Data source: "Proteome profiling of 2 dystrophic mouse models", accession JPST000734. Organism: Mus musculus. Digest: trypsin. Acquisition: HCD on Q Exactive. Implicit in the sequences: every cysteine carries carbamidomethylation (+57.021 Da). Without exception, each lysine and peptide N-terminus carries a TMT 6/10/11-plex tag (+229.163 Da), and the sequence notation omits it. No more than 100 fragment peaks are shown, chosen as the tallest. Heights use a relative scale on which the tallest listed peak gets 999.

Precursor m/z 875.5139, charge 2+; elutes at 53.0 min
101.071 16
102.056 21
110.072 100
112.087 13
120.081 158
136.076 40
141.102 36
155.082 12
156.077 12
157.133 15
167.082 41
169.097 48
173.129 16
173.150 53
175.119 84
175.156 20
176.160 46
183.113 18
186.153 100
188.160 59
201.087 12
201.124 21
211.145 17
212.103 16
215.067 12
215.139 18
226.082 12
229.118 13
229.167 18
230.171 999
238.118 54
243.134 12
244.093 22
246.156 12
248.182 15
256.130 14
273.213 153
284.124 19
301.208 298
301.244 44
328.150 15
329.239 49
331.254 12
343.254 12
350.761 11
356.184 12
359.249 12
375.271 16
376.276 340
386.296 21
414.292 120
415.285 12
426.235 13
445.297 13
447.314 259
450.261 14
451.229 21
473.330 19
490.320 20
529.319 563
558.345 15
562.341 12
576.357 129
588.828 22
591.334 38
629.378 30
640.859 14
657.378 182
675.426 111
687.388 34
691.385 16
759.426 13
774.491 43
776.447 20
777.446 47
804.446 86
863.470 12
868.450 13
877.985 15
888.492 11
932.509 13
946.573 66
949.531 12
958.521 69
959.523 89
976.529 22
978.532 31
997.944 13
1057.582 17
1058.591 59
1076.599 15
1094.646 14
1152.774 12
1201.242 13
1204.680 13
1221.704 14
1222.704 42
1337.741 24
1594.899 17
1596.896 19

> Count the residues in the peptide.
The peptide has 12 residues.

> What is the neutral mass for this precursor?
With 1.00728 as the proton mass, (m/z − 1.00728) × 2 = 1749.013 Da.

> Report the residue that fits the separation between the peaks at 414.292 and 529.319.
The observed gap, 115.027, agrees with the residue mass of aspartate (D), 115.027.

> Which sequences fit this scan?
ALDQFATVVEAK (0.99)

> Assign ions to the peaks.
ion	m/z
y1	376.276
y2	447.314
y3	576.357
y4	675.426
y5	774.491
y7	946.573
y9	1221.704
b1	301.208
b2	414.292
b3	529.319
b4	657.378
b5	804.446
b7	976.529
y1-NH3	359.249
y3-H2O	558.345
y9-NH3	1204.680
b7-H2O	958.521
b8-H2O	1057.582
a1	273.213
a2	386.296
a4	629.378
a5	776.447
int(TV-CO)	173.129
int(TV-H2O)	183.113
int(EA)	201.087
int(TV)	201.124
int(LD)	229.118
int(DQ)	244.093
immonium Q	101.071
immonium E	102.056
immonium F	120.081
intact tag	230.171

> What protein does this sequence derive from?
Very long-chain specific acyl-CoA dehydrogenase, mitochondrial (Acadvl, P50544), residues 540 to 551.

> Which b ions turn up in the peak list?
b1, b2, b3, b4, b5 and b7.